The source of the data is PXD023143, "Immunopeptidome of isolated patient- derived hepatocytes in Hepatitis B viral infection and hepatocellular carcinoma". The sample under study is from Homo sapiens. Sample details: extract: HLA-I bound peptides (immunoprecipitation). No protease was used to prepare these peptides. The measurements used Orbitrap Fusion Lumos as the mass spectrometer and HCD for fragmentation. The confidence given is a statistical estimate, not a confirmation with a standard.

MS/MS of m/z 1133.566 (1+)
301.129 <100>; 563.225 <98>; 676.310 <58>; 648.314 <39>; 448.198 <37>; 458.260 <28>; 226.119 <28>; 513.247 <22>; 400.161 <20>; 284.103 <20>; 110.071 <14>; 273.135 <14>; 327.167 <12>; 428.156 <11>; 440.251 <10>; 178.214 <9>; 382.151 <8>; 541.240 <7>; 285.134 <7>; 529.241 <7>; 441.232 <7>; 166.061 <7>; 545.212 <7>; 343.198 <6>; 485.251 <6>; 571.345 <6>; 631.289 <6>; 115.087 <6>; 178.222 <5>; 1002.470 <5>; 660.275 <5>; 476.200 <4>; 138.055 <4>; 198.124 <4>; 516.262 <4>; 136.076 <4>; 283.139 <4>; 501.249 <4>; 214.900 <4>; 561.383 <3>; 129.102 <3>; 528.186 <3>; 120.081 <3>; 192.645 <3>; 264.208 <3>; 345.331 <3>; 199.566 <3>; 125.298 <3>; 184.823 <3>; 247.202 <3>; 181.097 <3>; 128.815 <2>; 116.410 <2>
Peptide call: YHFDLPQTL
Est. probability: 99%
Competing matches: none
Chemical formula: C54H76N12O15
Monoisotopic mass: 1132.5553 Da
Explained intensity: 77%
Protein match: Cytosolic beta-glucosidase (GBA3, Q9H227)
Taxon: Homo sapiens
Labelled peaks: 110.071 [H immonium], 120.081 [F immonium], 136.076 [Y immonium], 198.124 [PQ-CO internal], 226.119 [PQ internal], 273.135 [a2], 285.134 [HF internal], 301.129 [b2], 327.167 [PQT internal], 343.198 [y3-H2O], 400.161 [HFD internal], 440.251 [y4-H2O], 441.232 [y4-NH3], 448.198 [b3], 458.260 [y4], 513.247 [HFDL internal], 545.212 [b4-H2O], 563.225 [b4], 571.345 [y5], 648.314 [a5], 676.310 [b5], 1002.470 [b8]